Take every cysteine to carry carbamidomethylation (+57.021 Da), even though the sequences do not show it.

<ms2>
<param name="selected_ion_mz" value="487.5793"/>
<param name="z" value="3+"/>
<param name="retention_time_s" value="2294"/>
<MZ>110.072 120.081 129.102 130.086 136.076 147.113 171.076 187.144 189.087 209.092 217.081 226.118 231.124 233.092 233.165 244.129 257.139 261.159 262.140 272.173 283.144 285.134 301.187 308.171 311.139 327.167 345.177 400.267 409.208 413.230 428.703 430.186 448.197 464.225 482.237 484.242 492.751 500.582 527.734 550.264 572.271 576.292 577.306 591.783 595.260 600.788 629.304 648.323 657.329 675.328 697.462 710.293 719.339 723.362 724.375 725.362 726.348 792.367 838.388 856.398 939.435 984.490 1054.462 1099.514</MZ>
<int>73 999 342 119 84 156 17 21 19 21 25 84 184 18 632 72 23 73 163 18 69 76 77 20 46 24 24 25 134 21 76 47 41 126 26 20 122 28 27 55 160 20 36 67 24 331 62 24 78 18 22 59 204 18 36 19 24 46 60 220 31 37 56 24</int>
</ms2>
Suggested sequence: FITDKHFYFN[+0.9840]K [high, 99%]
Modifications: deamidation on N10 | Chemical formula: C72H97N15O18 | Theoretical neutral mass: 1459.7136 Da | Precursor mass error: +1.7 ppm | Species: Homo sapiens | Neutral mass: 1459.716 Da
What each peak is: 147.113 [y1], 262.140 [y2], 409.208 [y3], 572.271 [y4], 719.339 [y5], 856.398 [y6], 428.703 [y6(2+)], 984.490 [y7], 492.751 [y7(2+)], 1099.514 [y8], 550.264 [y8(2+)], 600.788 [y9(2+)], 657.329 [y10(2+)], 261.159 [b2], 129.102 [y1-18], 130.086 [y1-17], 244.129 [y2-18], 484.242 [y7-17(2+)], 648.323 [y10-18(2+)], 724.375 [b6-18], 725.362 [b6-17], 591.783 [b9-17(2+)], 233.165 [a2], 189.087 [internal TD-28], 217.081 [internal TD], 257.139 [internal HF-28], 283.144 [internal FY-28], 285.134 [internal HF], 311.139 [internal FY], 327.167 [internal TDK-18], 345.177 [internal TDK], 413.230 [internal KHF], 448.197 [internal HFY], 482.237 [internal TDKH], 576.292 [internal KHFY], 110.072 [imm. H], 120.081 [imm. F], 136.076 [imm. Y]

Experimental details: The sample material stems from Homo sapiens. Digested with trypsin. Peptides were fragmented with HCD.